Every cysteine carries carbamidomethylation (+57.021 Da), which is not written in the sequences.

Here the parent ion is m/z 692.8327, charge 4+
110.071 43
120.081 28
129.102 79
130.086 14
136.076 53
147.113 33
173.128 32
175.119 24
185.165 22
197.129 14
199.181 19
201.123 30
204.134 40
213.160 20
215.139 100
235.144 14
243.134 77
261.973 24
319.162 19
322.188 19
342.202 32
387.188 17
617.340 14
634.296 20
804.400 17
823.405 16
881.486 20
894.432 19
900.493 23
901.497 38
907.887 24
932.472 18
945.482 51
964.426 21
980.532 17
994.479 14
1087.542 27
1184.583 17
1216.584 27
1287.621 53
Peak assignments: 147.11 -> y1, 204.13 -> y2, 319.16 -> y3, 907.89 -> y17^2, 964.43 -> y18^2, 243.13 -> b2, 129.10 -> y1-H2O, 130.09 -> y1-NH3, 1216.58 -> b23-H2O^2, 215.14 -> a2, 185.17 -> internal LV-CO, 213.16 -> internal LV, 387.19 -> internal IGDT, 110.07 -> H immonium, 120.08 -> F immonium, 136.08 -> Y immonium
Sequence: IEIGDTLVIHDTGAHGHAMGFNYN[Deamidated]GK 0.60; alternatively another sequence or form 0.40

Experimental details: Peptides were generated by digestion with trypsin. Setup: Orbitrap Exploris 480, HCD.